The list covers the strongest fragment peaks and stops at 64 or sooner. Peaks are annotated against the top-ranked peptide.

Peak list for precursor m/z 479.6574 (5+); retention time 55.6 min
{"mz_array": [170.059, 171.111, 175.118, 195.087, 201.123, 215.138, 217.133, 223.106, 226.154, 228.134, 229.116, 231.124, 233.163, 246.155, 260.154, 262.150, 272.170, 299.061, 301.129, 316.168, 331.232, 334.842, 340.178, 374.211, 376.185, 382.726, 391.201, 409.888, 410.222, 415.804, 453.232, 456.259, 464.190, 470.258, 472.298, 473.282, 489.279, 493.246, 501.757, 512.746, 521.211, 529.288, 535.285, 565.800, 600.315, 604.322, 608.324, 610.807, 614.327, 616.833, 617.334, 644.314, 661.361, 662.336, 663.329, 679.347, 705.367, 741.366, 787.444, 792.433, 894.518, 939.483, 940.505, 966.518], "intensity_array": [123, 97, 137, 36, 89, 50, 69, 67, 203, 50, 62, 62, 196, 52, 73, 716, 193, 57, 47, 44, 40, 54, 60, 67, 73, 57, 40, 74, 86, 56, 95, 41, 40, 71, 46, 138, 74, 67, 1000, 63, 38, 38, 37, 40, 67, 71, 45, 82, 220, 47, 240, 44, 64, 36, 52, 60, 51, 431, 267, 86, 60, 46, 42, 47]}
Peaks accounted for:
175.118,y1
262.150,y2
453.232,y8^2
501.757,y9^2
334.842,y9^3
565.800,y10^2
614.327,y11^2
409.888,y11^3
679.347,b6
340.178,b6^2
792.433,b7
470.258,b8^2
741.366,y7-17
493.246,y9-17^2
663.329,y12-17^2
171.111,internal-GI
195.087,internal-HG
201.123,internal-DL-28
226.154,internal-PK
229.116,internal-DL
376.185,internal-DLF
529.288,internal-PFAGR
410.222,y11^3 isotope
Candidate sequences:
- KHGIQDLFIDPKPFAGRPDSR, fairly high
Formula: C108H168N32O30
Monoisotopic mass: 2393.2604 Da
Mass error: -4.1 ppm
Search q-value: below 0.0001
Source protein: Phosphoribosylglycinamide formyltransferase (purN, A0A0K2G999)
Probably co-isolated: YHYGPLTMNLAR, 3+, precursor 479.24. Ions: y2 246.155, b2 301.129, b3 464.190, y4 473.282, b4 521.211, y5 604.322, y6 705.367

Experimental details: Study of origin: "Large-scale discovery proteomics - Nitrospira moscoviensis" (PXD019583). Sample from Nitrospira moscoviensis. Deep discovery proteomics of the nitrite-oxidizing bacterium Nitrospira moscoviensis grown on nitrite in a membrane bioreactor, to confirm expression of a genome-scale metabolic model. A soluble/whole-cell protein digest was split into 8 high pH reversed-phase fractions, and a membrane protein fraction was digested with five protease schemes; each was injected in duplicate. Recorded for this sample: run type: fraction series; strain: M-1; genome: NZ_CP011801.1; material: cells; medium: NOB mineral salts medium with nitrite; setting: membrane bioreactor, steady state; extract: soluble protein fraction, high pH reversed-phase fractionated; fraction: high pH fraction 6. Proteolytic enzyme: trypsin. Analysis was carried out on Q Exactive.